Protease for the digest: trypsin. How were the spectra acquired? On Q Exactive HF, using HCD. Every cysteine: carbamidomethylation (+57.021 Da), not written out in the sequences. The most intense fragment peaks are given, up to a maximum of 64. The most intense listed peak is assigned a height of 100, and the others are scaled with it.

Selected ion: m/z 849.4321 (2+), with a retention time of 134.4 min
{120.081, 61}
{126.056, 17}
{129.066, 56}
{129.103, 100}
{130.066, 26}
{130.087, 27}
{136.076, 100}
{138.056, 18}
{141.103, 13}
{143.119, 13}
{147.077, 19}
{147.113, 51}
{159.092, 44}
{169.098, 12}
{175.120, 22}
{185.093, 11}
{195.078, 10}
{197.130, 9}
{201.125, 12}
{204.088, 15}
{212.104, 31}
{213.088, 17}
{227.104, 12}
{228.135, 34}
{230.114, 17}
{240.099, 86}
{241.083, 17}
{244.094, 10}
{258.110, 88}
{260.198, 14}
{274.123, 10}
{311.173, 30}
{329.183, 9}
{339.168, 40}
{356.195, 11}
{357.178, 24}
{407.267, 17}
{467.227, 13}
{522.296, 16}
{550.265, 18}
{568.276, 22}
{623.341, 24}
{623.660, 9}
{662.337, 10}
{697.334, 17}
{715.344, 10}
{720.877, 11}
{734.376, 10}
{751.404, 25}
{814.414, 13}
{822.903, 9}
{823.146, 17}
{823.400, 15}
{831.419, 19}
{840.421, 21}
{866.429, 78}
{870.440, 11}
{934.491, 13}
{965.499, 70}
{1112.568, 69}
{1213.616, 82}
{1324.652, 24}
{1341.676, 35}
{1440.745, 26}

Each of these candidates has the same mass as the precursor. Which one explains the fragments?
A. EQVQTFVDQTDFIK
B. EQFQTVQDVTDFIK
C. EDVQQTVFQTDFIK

EQVQTFVDQTDFIK (A). Count the b and y ions that match: 15 for A, 9 for B and 6 for C.

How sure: very strong
Labelled peaks:
  147.11 y1
  260.20 y2
  407.27 y3
  522.30 y4
  623.34 y5
  751.40 y6
  866.43 y7
  965.50 y8
  1112.57 y9
  1213.62 y10
  1341.68 y11
  1440.75 y12
  720.88 y12++
  258.11 b2
  357.18 b3
  129.10 y1-H2O
  130.09 y1-NH3
  734.38 y6-NH3
  1324.65 y11-NH3
  662.34 y11-H2O++
  240.10 b2-H2O
  241.08 b2-NH3
  339.17 b3-H2O
  467.23 b4-H2O
  568.28 b5-H2O
  715.34 b6-H2O
  814.41 b7-H2O
  230.11 a2
  329.18 a3
  840.42 precursor-H2O++
  228.14 internal QV
  244.09 internal DQ
  356.20 internal QVQ
  120.08 Imm-F